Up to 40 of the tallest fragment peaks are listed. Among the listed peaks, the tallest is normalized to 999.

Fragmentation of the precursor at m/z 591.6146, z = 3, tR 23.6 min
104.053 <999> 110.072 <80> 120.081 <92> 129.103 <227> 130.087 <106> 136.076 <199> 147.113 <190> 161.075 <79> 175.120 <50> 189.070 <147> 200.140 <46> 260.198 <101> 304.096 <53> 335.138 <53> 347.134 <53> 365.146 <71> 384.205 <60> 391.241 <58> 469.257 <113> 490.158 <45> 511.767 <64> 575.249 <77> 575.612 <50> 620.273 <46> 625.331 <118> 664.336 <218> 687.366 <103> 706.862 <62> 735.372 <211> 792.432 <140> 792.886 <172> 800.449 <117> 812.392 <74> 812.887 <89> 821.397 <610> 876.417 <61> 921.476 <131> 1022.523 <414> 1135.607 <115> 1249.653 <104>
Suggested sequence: MGDGYNITEKGSEMLK, confident
PTMs: none; Precursor error: +5.6 ppm; Intensity explained: 83%; Backbone bonds with an ion: 13 of 15; Taxon: Methanococcus maripaludis; Measured neutral mass: 1771.822 Da
Ions assigned:
104.05  imm(M)
821.40  y15^2
1022.52  y9
129.10  y1-H2O
664.34  y6
735.37  y13^2
136.08  imm(Y)
147.11  y1
792.89  y14^2
189.07  b2
792.43  y7
921.48  y8
625.33  y11^2
1135.61  y10
130.09  y1-NH3
1249.65  y11
260.20  y2
812.89  y15-NH3^2
161.08  a2
575.25  b11-NH3^2
812.39  y15-H2O^2
511.77  y9^2
706.86  y12^2
391.24  y3
304.10  b3
335.14  int. GYN

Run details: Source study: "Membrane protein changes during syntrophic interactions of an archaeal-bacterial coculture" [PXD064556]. The study covers Nitratidesulfovibrio vulgaris str. Hildenborough and Methanococcus maripaludis S2. Experimental condition: material: whole cells; medium: CCMA medium, anaerobic, 37 °C; time: stationary phase. The peptides come from proteins digested with trypsin. The measurements used Orbitrap Exploris 480 as the mass spectrometer and HCD for fragmentation.